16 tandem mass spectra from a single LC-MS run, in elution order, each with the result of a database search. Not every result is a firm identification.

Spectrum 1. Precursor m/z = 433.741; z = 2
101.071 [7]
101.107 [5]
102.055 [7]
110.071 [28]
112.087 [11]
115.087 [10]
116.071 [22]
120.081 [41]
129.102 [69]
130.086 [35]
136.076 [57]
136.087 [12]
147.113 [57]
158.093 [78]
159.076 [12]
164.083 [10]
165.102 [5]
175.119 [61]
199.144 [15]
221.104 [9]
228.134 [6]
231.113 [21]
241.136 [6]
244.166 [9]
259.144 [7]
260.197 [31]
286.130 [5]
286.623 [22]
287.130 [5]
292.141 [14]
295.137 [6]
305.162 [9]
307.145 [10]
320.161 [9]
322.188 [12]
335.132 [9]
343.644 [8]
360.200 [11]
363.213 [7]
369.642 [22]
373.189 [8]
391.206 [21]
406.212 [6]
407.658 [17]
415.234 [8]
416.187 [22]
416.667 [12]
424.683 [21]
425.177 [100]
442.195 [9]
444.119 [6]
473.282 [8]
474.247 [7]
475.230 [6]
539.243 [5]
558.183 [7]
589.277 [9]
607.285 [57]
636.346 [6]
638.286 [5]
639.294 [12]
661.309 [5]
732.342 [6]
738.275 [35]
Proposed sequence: (+26.02)-HGAVTDIK (good)
Precursor neutral mass: 865.467 Da
Fragment matches:
147.113 y1
260.197 y2
164.083 b1
221.104 b2
292.141 b3
391.206 b4
607.285 b6
129.102 y1-18
130.086 y1-17
474.247 b5-18
589.277 b6-18
295.137 b6-18^2
136.087 a1
363.213 a4
228.134 internal GAV
101.107 K immonium
110.071 H immonium

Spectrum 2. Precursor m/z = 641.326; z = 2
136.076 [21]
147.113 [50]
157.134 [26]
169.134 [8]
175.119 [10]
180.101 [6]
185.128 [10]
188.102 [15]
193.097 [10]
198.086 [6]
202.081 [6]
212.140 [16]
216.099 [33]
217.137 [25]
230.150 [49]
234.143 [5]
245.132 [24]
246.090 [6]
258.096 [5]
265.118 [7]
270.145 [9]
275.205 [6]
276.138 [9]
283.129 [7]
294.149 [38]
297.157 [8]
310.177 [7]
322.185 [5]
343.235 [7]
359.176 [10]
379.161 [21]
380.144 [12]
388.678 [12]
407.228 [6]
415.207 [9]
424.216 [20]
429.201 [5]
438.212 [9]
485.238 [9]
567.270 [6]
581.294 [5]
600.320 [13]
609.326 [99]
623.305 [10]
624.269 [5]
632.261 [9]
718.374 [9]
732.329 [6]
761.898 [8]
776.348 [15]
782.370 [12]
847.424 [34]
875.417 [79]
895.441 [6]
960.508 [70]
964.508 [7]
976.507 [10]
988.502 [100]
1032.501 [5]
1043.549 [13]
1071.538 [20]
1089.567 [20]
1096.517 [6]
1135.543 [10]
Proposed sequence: ALNSLNTSM(+15.99)VSK selected as M+1 (speculative) or ALN(+0.98)SLNTSM(+15.99)VSK (speculative)
The extra dalton could be deamidation or an isotope peak.
Precursor neutral mass: 1280.637 Da (M+1 peak)
Fragment matches, assuming the first:
147.113 y1
234.143 y2
567.270 y5
782.370 y7
895.441 y8
1096.517 y10
185.128 b2
157.134 a2

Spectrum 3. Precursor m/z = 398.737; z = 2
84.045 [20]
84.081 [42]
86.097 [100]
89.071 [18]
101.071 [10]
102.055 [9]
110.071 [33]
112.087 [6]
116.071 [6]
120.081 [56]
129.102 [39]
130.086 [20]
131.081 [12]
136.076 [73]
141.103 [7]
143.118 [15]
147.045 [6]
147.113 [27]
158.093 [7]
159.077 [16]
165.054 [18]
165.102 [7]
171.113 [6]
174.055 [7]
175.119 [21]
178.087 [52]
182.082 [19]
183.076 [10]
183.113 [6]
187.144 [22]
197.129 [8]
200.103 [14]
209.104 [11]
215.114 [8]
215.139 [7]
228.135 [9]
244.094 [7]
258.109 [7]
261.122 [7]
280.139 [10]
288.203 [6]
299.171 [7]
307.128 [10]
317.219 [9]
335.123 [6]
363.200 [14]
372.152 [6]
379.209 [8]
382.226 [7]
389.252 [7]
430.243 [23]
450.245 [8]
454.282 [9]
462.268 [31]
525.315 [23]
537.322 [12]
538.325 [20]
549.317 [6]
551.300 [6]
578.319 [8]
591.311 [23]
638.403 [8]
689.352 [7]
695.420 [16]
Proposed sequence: TGLAHAVK (firm)
Precursor neutral mass: 795.459 Da
Peptide ends: one end was not made by the enzyme
Fragment matches:
147.113 y1
317.219 y3
454.282 y4
525.315 y5
638.403 y6
695.420 y7
159.077 b2
551.300 b6
129.102 y1-18
130.086 y1-17
131.081 a2
280.139 internal AHA
379.209 internal GLAH
84.081 K-17 immonium
86.097 L/I immonium
110.071 H immonium

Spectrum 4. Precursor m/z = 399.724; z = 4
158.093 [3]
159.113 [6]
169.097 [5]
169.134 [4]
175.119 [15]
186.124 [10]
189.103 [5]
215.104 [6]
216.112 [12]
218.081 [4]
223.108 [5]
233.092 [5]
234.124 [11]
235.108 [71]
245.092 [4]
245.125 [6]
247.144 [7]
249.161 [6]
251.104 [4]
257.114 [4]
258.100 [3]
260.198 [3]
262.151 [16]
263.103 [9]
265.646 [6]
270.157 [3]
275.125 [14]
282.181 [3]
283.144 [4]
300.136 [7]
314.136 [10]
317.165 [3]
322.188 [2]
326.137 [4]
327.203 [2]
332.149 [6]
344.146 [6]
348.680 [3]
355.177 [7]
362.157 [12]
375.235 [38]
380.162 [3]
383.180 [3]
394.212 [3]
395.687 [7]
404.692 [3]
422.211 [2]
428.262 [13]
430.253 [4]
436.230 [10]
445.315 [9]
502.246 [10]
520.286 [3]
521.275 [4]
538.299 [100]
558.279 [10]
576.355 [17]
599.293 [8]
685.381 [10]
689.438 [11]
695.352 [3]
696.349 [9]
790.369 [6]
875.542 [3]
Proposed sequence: HHSPVYSVIMK(+57.02)LK (fair)
Precursor neutral mass: 1594.867 Da
Fragment matches:
260.198 y2
445.315 y3
576.355 y4
689.438 y5
875.542 y7
275.125 b2
362.157 b3
558.279 b5
404.692 b7^2
257.114 b2-18
344.146 b3-18
790.369 b7-18
395.687 b7-18^2

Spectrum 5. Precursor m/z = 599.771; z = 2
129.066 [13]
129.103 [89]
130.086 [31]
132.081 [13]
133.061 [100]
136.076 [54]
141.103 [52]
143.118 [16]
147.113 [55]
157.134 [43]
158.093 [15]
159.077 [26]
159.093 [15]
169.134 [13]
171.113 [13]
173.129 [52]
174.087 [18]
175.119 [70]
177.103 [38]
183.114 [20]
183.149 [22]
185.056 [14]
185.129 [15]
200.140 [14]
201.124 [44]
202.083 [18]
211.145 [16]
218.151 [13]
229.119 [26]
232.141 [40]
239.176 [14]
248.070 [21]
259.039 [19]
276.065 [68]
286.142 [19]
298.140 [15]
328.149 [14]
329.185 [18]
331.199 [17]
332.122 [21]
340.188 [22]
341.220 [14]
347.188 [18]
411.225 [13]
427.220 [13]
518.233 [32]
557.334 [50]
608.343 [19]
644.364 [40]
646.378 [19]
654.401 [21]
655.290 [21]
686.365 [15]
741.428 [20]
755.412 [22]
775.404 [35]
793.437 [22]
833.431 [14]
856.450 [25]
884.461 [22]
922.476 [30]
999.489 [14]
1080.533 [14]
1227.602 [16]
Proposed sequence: DC(+57.02)FMSPIEAK selected as M+1 (firm)
Precursor neutral mass: 1197.527 Da (M+1 peak)
Fragment matches:
147.113 y1
218.151 y2
557.334 y5
644.364 y6
775.404 y7
922.476 y8
276.065 b2
129.103 y1-18
130.086 y1-17
200.140 y2-18
201.124 y2-17
329.185 y3-18
248.070 a2
340.188 internal PIE
411.225 internal PIEA
427.220 internal SPIE

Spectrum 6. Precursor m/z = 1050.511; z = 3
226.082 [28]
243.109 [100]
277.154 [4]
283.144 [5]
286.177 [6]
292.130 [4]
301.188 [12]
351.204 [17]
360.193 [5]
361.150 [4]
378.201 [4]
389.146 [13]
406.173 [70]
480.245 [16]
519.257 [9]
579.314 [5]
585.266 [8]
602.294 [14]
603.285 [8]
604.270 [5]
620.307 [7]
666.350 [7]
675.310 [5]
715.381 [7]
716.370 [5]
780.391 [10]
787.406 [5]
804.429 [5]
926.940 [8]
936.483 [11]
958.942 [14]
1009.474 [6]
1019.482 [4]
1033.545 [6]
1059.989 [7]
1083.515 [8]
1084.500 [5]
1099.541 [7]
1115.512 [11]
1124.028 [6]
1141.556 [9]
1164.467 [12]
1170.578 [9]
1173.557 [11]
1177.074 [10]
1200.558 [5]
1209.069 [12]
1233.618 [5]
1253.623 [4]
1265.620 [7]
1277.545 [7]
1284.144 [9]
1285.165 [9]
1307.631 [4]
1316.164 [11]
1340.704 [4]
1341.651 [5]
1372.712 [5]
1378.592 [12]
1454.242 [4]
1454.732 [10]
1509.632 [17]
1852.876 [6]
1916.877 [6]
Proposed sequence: no reliable match
Precursor neutral mass: 3148.511 Da

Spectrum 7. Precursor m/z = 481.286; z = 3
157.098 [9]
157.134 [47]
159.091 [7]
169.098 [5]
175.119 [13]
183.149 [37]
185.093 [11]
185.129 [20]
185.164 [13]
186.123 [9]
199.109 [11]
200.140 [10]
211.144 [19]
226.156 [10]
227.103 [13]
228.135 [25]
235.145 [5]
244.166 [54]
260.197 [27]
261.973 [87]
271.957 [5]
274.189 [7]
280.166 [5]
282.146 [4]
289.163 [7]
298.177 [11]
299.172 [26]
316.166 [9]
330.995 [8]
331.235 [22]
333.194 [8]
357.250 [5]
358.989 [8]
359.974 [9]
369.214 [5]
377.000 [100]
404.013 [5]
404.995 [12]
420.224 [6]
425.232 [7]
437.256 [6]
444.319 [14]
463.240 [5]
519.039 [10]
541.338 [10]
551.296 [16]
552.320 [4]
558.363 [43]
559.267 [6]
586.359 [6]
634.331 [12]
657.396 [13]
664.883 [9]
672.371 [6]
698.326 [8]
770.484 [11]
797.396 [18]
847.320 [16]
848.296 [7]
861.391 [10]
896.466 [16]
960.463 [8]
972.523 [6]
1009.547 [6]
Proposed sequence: LPEFK(+57.02)IATQLPK (fair)
Precursor neutral mass: 1440.836 Da
Fragment matches:
244.166 y2
357.250 y3
586.359 y5
657.396 y6
770.484 y7
664.883 y11^2
211.144 b2
672.371 b5
226.156 y2-18
183.149 a2

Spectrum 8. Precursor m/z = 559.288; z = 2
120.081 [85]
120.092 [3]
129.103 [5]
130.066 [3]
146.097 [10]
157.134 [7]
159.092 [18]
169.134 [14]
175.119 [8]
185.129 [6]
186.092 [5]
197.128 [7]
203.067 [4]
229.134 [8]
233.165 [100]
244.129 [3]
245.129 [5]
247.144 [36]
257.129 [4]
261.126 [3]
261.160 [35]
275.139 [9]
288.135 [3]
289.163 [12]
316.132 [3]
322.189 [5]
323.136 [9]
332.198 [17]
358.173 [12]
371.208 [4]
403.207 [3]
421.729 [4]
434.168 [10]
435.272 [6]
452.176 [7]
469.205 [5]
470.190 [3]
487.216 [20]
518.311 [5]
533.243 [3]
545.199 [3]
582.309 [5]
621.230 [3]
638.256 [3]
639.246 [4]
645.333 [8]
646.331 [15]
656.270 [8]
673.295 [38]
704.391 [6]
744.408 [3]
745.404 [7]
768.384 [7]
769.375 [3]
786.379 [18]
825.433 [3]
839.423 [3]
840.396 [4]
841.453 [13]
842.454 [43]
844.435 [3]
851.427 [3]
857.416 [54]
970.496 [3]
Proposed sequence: FIALWENN(-17.03)K (fair)
Precursor neutral mass: 1116.561 Da
Fragment matches:
244.129 y2
358.173 y3
487.216 y4
673.295 y5
786.379 y6
857.416 y7
970.496 y8
261.160 b2
332.198 b3
129.103 y1-18
469.205 y4-18
470.190 y4-17
656.270 y5-17
840.396 y7-17
233.165 a2
157.134 internal IA-28
185.129 internal IA
288.135 internal WE-28
316.132 internal WE
371.208 internal ALW
120.081 F immonium
159.092 W immonium

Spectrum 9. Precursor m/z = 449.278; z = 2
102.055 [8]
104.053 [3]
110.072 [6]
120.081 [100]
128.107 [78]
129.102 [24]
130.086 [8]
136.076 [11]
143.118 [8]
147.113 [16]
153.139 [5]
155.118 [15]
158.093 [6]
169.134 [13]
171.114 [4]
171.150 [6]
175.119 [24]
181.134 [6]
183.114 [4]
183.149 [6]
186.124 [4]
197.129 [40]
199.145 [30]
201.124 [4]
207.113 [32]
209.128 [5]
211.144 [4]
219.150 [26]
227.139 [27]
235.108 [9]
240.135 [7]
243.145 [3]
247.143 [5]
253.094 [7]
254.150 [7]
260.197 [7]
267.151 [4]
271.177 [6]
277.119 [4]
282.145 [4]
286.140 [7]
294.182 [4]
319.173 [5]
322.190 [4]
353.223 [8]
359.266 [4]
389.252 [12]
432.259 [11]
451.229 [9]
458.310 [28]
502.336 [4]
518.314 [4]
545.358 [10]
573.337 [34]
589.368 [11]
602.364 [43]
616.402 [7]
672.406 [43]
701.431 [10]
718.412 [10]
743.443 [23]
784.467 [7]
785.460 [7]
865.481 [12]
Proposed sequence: (+26.02)-LGVGLLSGR (fair)
Precursor neutral mass: 896.541 Da
Fragment matches:
175.119 y1
319.173 y3
432.259 y4
602.364 y6
701.431 y7
197.129 b2
353.223 b4
158.093 y1-17
169.134 a2

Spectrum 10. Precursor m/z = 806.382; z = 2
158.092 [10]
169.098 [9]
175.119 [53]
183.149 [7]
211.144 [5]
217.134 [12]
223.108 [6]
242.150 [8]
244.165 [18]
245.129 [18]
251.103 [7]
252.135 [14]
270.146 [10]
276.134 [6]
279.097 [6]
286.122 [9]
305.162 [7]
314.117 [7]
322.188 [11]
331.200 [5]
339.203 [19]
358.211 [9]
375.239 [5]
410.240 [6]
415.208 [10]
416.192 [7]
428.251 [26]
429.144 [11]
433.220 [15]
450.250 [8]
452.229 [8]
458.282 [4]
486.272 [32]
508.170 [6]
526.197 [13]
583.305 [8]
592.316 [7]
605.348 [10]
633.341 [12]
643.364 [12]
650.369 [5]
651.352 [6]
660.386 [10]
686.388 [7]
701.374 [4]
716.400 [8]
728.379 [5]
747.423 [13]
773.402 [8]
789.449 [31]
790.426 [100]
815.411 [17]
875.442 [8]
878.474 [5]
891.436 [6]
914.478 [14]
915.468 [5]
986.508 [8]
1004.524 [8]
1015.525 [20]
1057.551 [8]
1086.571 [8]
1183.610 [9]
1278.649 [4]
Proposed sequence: C(+39.99)GIDPATVNC(+57.02)IPSPK (fair)
Precursor neutral mass: 1610.749 Da
Fragment matches:
244.165 y2
331.200 y3
428.251 y4
701.374 y6
815.411 y7
914.478 y8
1015.525 y9
1086.571 y10
1183.610 y11
592.316 y11^2
314.117 b3
429.144 b4
526.197 b5
410.240 y4-18
583.305 y11-18^2
286.122 a3
252.135 internal PAT-18
270.146 internal PAT

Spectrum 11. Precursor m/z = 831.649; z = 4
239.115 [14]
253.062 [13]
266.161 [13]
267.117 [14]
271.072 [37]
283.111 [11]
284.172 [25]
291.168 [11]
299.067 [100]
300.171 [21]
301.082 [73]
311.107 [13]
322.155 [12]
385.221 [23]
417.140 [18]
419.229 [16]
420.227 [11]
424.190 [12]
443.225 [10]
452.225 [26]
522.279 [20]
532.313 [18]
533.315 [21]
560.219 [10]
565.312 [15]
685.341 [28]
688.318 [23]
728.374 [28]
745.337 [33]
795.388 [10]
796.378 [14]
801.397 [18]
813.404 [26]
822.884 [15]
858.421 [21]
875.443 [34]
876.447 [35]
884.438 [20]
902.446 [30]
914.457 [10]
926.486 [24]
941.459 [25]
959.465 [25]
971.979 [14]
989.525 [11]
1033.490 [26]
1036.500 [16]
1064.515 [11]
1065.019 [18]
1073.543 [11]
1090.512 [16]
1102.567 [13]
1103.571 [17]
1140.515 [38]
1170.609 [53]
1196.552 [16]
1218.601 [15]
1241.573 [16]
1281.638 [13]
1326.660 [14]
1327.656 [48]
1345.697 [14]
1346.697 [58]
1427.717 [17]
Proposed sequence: KITDDDLTMYWDDVK(+57.02)EQPFLQYHTHK (tentative) or KITDDDLTMYWD(+57.02)DVKEQPFLQYHTHK (speculative) or KITDDDLTMYWDD(+57.02)VKEQPFLQYHTHK (speculative)
These differ only in where the modification sits.
Precursor neutral mass: 3322.567 Da
Fragment matches, assuming the first:
284.172 y2
385.221 y3
522.279 y4
685.341 y5
813.404 y6
926.486 y7
1073.543 y8
1170.609 y9
1427.717 y11
1064.515 y16^2
688.318 b6
801.397 b7
902.446 b8
1033.490 b9
1196.552 b10
266.161 y2-18
795.388 y6-18
796.378 y6-17
1281.638 y10-17
884.438 b8-18
417.140 internal WDD
443.225 internal K(+57.02)EQ
1065.019 y16^2 isotope

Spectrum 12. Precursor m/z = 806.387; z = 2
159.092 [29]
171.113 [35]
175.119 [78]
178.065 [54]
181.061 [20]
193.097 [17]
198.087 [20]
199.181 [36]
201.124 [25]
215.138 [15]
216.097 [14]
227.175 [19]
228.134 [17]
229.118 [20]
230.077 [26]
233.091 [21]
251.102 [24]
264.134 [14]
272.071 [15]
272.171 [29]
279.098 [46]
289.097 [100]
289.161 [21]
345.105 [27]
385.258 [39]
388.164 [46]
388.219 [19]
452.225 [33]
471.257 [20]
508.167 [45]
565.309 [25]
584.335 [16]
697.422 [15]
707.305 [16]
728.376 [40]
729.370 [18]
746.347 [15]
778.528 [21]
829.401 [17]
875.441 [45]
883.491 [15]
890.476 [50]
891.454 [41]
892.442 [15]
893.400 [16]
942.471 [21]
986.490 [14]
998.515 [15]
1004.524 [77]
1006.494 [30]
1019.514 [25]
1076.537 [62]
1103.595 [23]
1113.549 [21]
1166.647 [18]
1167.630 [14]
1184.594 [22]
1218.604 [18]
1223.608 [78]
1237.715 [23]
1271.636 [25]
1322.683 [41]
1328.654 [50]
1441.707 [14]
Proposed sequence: C(+57.02)QVFGEGFSVDLPR selected as M+1 (firm)
Precursor neutral mass: 1610.759 Da (M+1 peak)
Fragment matches:
175.119 y1
272.171 y2
385.258 y3
890.476 y8
1019.514 y9
1076.537 y10
1223.608 y11
1322.683 y12
289.097 b2
388.164 b3
272.071 b2-17

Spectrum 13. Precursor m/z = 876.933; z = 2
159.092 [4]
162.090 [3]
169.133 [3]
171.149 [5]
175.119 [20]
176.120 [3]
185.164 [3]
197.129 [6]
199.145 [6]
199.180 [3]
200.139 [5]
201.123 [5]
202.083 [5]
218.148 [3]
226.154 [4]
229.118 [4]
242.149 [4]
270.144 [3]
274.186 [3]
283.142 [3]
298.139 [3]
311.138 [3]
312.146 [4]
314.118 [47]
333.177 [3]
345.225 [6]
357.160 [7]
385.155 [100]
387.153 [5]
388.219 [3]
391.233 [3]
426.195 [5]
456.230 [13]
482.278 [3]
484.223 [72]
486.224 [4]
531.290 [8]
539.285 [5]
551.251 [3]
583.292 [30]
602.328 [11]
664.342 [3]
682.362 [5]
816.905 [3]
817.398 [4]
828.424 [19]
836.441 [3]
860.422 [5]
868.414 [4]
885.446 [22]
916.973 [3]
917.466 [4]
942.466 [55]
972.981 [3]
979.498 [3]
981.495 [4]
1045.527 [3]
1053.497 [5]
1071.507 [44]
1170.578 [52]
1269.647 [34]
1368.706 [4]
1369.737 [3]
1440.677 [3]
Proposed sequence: C(+39.99)VAAVVVEGGPEAGEAVR (fair)
Precursor neutral mass: 1751.851 Da
Fragment matches:
175.119 y1
274.186 y2
345.225 y3
531.290 y5
602.328 y6
828.424 y8
885.446 y9
942.466 y10
1071.507 y11
1170.578 y12
1269.647 y13
1368.706 y14
314.118 b3
385.155 b4
484.223 b5
583.292 b6
682.362 b7
1053.497 y11-18
357.160 a4
456.230 a5
171.149 internal VV-28
199.145 internal VV
201.123 internal VE-28
229.118 internal VE
242.149 internal VAA
298.139 internal PEA
387.153 internal EAGE

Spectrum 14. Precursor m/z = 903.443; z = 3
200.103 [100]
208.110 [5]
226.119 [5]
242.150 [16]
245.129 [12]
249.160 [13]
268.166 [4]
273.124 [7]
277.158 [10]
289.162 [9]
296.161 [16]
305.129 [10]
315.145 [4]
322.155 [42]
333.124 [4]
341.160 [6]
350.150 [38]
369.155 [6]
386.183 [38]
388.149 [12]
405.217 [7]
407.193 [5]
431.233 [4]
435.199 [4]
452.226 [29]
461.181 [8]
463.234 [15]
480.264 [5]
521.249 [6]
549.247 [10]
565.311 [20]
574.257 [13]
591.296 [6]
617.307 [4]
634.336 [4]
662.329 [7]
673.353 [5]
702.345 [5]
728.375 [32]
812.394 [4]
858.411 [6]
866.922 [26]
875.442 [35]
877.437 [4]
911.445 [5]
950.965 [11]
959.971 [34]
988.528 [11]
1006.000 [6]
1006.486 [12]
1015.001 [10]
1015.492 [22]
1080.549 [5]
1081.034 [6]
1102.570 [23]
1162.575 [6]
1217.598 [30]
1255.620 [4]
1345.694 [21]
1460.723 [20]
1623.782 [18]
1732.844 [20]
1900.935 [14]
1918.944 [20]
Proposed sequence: AQWYLQPAK(+27.99)YDNDVLFYIYNR (speculative)
Precursor neutral mass: 2707.307 Da
Fragment matches:
289.162 y2
452.226 y3
565.311 y4
728.375 y5
875.442 y6
988.528 y7
911.445 y14^2
1918.944 y15
959.971 y15^2
1080.549 y17^2
200.103 b2
386.183 b3
549.247 b4
662.329 b5
435.199 y3-17
858.411 y6-17
1732.844 y13-18
866.922 y13-18^2
1900.935 y15-18
950.965 y15-18^2
1015.001 y16-18^2
1015.492 y16-17^2
369.155 b3-17
521.249 a4
634.336 a5
226.119 internal QP
242.150 internal LQ
249.160 internal YL-28
277.158 internal YL
315.145 internal QW
322.155 internal WY-28
350.150 internal WY
405.217 internal YLQ
463.234 internal WYL
591.296 internal QWYL

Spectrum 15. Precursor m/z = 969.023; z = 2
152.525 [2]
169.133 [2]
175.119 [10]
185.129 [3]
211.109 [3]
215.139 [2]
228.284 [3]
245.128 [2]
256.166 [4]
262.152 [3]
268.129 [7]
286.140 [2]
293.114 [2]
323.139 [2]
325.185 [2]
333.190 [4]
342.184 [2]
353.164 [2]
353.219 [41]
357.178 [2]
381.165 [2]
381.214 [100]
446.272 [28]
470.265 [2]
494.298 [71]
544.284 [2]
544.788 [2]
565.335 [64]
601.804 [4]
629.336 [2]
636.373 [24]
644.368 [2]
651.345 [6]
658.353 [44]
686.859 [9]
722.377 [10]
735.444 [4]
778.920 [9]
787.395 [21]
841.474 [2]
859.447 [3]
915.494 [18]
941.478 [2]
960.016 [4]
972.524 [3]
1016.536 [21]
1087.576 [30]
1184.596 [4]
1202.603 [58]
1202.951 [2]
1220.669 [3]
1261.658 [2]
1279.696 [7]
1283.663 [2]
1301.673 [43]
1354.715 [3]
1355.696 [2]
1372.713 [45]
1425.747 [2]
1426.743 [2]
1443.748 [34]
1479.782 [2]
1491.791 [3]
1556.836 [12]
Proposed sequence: IN(-17.03)GILAAVDATKEPDLASR (fair)
Precursor neutral mass: 1936.031 Da
Fragment matches:
175.119 y1
262.152 y2
333.190 y3
446.272 y4
658.353 y6
787.395 y7
915.494 y8
1016.536 y9
1087.576 y10
1202.603 y11
601.804 y11^2
1301.673 y12
651.345 y12^2
1372.713 y13
686.859 y13^2
1443.748 y14
722.377 y14^2
1556.836 y15
778.920 y15^2
211.109 b2
268.129 b3
381.214 b4
494.298 b5
565.335 b6
636.373 b7
735.444 b8
1279.696 b13
245.128 y2-17
1184.596 y11-18
1283.663 y12-18
1355.696 y13-17
1425.747 y14-18
353.219 a4
960.016 p-18^2
185.129 internal LA
256.166 internal LAA
286.140 internal AVD
357.178 internal AAVD
1426.743 y14-18 isotope

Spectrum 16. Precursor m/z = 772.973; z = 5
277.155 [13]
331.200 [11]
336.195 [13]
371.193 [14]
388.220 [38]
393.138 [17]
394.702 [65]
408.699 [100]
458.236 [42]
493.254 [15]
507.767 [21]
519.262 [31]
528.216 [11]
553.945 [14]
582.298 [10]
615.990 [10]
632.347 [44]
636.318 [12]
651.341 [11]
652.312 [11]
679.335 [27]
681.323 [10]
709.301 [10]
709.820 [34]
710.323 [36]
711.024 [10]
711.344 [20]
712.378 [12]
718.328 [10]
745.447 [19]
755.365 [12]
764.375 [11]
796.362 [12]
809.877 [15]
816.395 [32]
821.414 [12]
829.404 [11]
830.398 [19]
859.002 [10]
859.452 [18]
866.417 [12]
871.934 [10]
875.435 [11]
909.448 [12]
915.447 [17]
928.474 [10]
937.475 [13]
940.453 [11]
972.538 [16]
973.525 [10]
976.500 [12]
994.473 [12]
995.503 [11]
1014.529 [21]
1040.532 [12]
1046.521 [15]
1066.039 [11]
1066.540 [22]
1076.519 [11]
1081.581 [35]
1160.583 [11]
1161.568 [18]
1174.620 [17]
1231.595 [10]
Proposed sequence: HLNQWHVVC(+57.02)EDKLTIEQIEQEANHIC(+57.02)HYLGF (good)
Precursor neutral mass: 3859.829 Da
Peptide ends: one end was not made by the enzyme
Fragment matches:
336.195 y3
636.318 y5
796.362 y6
909.448 y7
1231.595 y10
994.473 y16^2
493.254 b4
679.335 b5
816.395 b6
408.699 b6^2
915.447 b7
458.236 b7^2
1014.529 b8
507.767 b8^2
652.312 b10^2
709.820 b11^2
830.398 b13^2
553.945 b13^3
937.475 b15^2
1066.039 b17^2
711.024 b17^3
821.414 b13-18^2
871.934 b14-18^2
928.474 b15-18^2
651.341 a5
371.193 internal IEQ
710.323 b11^2 isotope
1066.540 b17^2 isotope

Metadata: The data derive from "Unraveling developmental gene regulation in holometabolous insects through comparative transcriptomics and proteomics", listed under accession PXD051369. The sample was taken from Bombyx mori. Conditions of this sample: material: whole animal; time: egg, freshly laid (white); stage: egg. enzyme=trypsin. The fragmentation method was HCD, and the measurements were made on Orbitrap Exploris 480.